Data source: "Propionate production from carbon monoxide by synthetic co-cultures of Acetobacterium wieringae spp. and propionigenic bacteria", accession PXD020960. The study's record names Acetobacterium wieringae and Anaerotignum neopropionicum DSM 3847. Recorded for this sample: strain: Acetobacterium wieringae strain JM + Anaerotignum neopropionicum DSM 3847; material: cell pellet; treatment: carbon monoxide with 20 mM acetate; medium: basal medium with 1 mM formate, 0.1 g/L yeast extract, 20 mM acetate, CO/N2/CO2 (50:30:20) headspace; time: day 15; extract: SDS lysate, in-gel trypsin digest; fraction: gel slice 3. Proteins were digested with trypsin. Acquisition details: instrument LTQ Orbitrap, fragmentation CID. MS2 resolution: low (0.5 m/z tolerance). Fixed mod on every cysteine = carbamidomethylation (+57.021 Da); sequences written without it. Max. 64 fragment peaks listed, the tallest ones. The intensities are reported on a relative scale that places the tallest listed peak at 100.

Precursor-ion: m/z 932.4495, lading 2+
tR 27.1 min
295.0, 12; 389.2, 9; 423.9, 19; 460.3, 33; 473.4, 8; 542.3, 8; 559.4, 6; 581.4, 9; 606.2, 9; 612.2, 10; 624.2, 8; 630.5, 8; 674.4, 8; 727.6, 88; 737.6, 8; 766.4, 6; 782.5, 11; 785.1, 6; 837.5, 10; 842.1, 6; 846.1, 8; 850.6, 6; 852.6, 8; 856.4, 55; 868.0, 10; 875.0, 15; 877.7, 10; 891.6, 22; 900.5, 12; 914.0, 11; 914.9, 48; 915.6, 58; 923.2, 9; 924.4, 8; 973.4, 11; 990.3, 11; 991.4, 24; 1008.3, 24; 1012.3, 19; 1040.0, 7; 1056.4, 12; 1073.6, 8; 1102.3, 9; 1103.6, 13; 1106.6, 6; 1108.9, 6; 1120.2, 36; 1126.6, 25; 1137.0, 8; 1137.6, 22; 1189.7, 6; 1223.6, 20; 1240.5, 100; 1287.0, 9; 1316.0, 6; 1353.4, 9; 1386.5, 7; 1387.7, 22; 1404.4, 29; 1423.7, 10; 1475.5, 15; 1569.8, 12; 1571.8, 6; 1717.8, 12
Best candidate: M(+15.99)M(+15.99)ESINNGVEPAVALEK - 99%
Chemical formula: C77H130N20O29S2
Precursor mass error: +4.9 ppm
Intensity explained: 57%
Neutral mass: 1862.884 Da
Peaks accounted for: y3 (389.2), y4 (460.3), y5 (559.4), y6 (630.5), y7 (727.6), y8 (856.4), y11 (1126.6), y12 (1240.5), y13 (1353.4), y15 (1569.8), b2 (295.0), b3 (423.9), b5 (624.2), b9 (1008.3), b10 (1137.6), b13 (1404.4), b14 (1475.5), b16 (1717.8), y5-NH3 (542.3), y12-NH3 (1223.6), y14-NH3 (1423.7), b5-H2O (606.2), b9-H2O (990.3), b9-NH3 (991.4), b13-H2O (1386.5), b13-NH3 (1387.7), b15-NH3 (1571.8), precursor-H2O(2+) (923.2)